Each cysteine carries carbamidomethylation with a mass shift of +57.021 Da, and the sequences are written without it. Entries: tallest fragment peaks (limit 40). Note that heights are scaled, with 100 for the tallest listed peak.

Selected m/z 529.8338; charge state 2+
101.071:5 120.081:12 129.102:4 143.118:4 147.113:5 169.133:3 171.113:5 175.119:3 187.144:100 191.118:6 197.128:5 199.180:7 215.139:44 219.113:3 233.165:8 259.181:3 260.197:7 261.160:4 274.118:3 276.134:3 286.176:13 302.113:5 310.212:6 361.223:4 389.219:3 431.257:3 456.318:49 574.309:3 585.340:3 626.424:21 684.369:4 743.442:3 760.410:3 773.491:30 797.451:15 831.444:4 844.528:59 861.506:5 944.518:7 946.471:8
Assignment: TLAFGIPVLK 99%
PTMs: none
Formula: C52H87N11O12
Mass error: -0.5 ppm
Share of listed intensity explained: 80%
Measured neutral mass: 1057.653 Da
Order not fixed by the main ion series: T1-L2, G5-I6, P7-V8
Peak annotations: 120.081 [F immonium] | 129.102 [y1-H2O] | 143.118 [int. GI-CO] | 147.113 [y1] | 171.113 [int. GI] | 187.144 [a2] | 191.118 [int. AF-CO] | 197.128 [b2-H2O] | 215.139 [b2] | 219.113 [int. AF] | 260.197 [y2] | 276.134 [int. AFG] | 286.176 [b3] | 310.212 [int. IPV] | 389.219 [int. LAFG] | 456.318 [y4] | 585.340 [b6-H2O] | 626.424 [y6] | 773.491 [y7] | 844.528 [y8]

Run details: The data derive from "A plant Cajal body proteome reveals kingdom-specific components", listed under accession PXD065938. The sample is from Nicotiana benthamiana. The sample: material: leaf nuclear fractions and isolated Cajal bodies; extract: fluorescence-activated sorted nuclei and particles, crosslink reversed; method: label-free, Orbitrap Exploris 480, top20 HCD; pooled peak list. Proteolytic enzyme: trypsin. These are deconvoluted peaks, so an ion of higher charge, the precursor included, can appear at its 1+ m/z.